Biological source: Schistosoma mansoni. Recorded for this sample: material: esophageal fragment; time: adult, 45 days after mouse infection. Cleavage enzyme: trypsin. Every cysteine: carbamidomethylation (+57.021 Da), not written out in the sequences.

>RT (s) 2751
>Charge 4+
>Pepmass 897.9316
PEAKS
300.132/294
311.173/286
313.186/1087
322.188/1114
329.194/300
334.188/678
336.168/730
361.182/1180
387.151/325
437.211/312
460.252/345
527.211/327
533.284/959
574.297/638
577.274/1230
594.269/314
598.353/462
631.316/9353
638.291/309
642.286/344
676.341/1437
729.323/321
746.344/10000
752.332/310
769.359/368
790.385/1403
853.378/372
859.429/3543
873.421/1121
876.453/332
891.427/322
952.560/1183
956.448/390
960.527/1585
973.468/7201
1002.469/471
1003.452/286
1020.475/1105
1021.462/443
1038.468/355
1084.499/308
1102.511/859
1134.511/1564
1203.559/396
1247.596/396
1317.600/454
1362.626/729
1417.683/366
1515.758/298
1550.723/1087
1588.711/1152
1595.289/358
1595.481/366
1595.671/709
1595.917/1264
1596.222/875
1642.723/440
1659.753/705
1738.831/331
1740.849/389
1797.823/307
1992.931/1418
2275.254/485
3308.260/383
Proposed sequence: IQANNNNTGQNNLTVPVHAGDVNTENLDGNVEGR [90%]
Mods: none | Cleavages seen: 15 of 33 | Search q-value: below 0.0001 | Neutral mass: 3587.697 Da | Stretches of unproven order: I1-A3, T8-V15, P16-H18, G20-V22, E32-R34
Ions assigned: y7 746.344, y6 631.316, y9 973.468, y8 859.429, y19 1992.931, internal-PVHAGD 577.274, y3 361.182, y15 1588.711, b3 313.186, y10 1102.511, y16 1659.753, internal-PVH 334.188, y5 574.297, y12 1317.600, y16-17 1642.723, y11 1203.559, y9-17 956.448, b8-17 853.378, b7 769.359, b10-17 1038.468, y4 460.252, y7-17 729.323, b7-17 752.332, b6-17 638.291, y10-18 1084.499, internal-ANN 300.132